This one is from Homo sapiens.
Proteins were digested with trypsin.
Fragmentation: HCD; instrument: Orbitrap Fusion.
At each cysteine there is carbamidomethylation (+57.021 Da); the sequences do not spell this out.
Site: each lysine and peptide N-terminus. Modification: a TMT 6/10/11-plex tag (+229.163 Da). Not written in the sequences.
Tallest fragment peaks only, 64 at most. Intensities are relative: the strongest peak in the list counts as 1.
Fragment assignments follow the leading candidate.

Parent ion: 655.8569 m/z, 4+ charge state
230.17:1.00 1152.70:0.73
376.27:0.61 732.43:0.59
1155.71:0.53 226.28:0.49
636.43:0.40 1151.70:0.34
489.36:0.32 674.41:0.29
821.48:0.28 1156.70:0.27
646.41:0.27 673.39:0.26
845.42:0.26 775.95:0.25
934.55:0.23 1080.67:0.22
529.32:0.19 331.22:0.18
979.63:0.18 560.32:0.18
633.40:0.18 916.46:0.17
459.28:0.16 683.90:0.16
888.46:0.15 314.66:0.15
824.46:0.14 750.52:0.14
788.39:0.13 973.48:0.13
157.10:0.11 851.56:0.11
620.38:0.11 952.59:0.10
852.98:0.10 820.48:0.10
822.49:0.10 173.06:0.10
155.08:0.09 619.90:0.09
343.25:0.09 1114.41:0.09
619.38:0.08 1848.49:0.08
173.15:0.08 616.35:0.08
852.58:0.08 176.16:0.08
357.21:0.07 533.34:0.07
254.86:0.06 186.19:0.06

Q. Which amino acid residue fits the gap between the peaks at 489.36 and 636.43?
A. The gap is 147.07, which matches phenylalanine (F), residue mass 147.07.

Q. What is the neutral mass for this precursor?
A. 2619.398 Da, obtained as 4 × (m/z − 1.00728).

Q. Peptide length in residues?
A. Residues: 19.

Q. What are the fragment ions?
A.
- y1+ +K, 376.27
- y2+ +L, 489.36
- y3+ +F, 636.43
- y6++ +EKD, 619.38
- y7++ +E, 683.90
- y8++ +P, 732.43
- y9++ +S, 775.95
- y10++ +P, 824.46
- y11++ +G, 852.98
- b1+ +L, 343.25
- b3+ +AD, 529.32
- b4+ +S, 616.35
- b6+ +GD, 788.39
- b7+ +G, 845.42
- b8+ +A, 916.46
- b9+ +G, 973.48
- a8+, 888.46
- cleaved tag, 230.17

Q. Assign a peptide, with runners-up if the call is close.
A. LADSGDGAGPSPEEKDFLK
Chance of being right: 0.99
Could also be: none in contention

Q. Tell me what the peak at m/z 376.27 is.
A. The signal at m/z 376.27 is annotated y1+: the last residue (K), charge 1+.

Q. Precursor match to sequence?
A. Referenced to the computed m/z of 655.8573, the error is -0.6 ppm.

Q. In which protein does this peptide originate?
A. G-patch domain and KOW motifs-containing protein (GPKOW, Q92917), residues 32 to 50.

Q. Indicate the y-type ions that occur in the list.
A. y1, y2, y3, y6, y7, y8, y9, y10 and y11.